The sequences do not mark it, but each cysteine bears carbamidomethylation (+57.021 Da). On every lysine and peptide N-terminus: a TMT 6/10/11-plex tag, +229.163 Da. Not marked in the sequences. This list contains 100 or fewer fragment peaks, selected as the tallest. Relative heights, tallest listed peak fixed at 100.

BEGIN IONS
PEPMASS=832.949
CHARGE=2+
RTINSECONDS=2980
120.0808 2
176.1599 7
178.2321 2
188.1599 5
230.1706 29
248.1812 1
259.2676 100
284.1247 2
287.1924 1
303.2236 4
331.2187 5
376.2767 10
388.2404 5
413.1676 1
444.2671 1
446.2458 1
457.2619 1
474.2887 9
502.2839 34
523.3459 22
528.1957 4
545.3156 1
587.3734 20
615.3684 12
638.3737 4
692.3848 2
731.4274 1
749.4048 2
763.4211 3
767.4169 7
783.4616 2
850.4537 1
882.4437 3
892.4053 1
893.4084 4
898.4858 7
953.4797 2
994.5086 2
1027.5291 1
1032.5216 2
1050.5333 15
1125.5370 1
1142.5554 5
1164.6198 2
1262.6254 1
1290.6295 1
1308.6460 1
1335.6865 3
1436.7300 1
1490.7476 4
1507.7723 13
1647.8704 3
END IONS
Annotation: 376.2767 (y1+ +K), 523.3459 (y2+ +F), 638.3737 (y3+ +D), 767.4169 (y4+ +E), 882.4437 (y5+ +D), 953.4797 (y6+ +A), 1050.5333 (y7+ +P), 331.2187 (b1+ +T), 388.2404 (b2+ +G), 502.2839 (b3+ +N), 615.3684 (b4+ +L), 783.4616 (b6+ +PA), 898.4858 (b7+ +D), 1027.5291 (b8+ +E), 1142.5554 (b9+ +D), 749.4048 (y4-H2O+), 1032.5216 (y7-H2O+), 1125.5370 (b9-NH3+), 303.2236 (a1+), 474.2887 (a3+), 587.3734 (a4+), 284.1247 (int(PAD)), 413.1676 (int(PADE)), 528.1957 (int(PADED)), 120.0808 (imm(F)), 230.1706 (intact tag)
First choice: TGNLPADEDFK
ID confidence: 0.99
Modifications: only the fixed ones; Elemental formula: C68[13C]8H119N15[15N]2O24; Intensity explained: 56%; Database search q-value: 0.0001; From protein: ATP synthase subunit alpha (atpA, P37808); Protein's organism: Bacillus subtilis; Measured neutral mass: 1663.883 Da; Order not shown by the fragments: none

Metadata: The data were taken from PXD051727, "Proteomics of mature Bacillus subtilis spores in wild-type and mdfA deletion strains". This one is from Bacillus subtilis PY79. Conditions of this sample: strain: PY79; material: mature spores; extract: high pH reversed-phase peptide fraction; fraction: 3. Proteins were digested with trypsin. Instrument | Orbitrap Fusion.